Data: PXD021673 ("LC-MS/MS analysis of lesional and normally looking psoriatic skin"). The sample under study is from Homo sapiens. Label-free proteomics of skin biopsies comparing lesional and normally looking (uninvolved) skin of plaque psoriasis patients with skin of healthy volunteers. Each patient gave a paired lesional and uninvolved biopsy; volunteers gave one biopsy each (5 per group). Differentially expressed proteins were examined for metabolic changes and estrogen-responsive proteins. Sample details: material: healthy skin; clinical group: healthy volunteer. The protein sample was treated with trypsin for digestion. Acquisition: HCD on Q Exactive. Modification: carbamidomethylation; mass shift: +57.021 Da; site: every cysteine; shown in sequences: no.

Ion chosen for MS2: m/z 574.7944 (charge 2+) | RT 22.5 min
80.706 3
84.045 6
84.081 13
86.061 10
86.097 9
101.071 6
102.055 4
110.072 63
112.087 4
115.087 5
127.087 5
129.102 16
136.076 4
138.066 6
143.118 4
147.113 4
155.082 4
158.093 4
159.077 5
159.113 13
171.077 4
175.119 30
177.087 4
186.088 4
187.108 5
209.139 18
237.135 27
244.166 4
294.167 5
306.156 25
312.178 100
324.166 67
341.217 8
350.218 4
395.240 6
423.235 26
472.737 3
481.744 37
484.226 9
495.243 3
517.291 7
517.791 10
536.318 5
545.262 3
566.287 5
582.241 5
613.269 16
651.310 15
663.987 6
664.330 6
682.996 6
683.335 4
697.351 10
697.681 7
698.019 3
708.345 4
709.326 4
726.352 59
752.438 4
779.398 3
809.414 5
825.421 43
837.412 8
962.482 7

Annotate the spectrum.
Imm-E-H2O at 84.045 | Imm-L/I at 86.097 | Imm-E at 102.055 | Imm-H at 110.072 | Imm-R-NH3 at 112.087 | y1-NH3 at 158.093 | a2 at 159.113 | y1 at 175.119 | b2 at 187.108 | int VH-CO at 209.139 | int VH at 237.135 | y2-H2O at 294.167 | b3-H2O at 306.156 | y2 at 312.178 | b3 at 324.166 | int HVI at 350.218 | a4 at 395.240 | b4 at 423.235 | y8-H2O 2+ at 472.737 | y8 2+ at 481.744 | y4 at 484.226 | b5 at 536.318 | y5 at 613.269 | y6-H2O at 708.345 | y6-NH3 at 709.326 | y6 at 726.352 | a8 at 809.414 | y7 at 825.421 | b8 at 837.412 | y8 at 962.482

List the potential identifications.
SVHVIEGDHR 99%

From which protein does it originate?
Fatty acid synthase (FASN, P49327), residues 2473 to 2482 (shared; other genes: 1).

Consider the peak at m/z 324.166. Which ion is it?
m/z: 324.166 | Ion: b3 | Description: the first 3 residues (SVH), charge 1+

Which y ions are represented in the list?
y1, y2, y4, y5, y6, y7 and y8.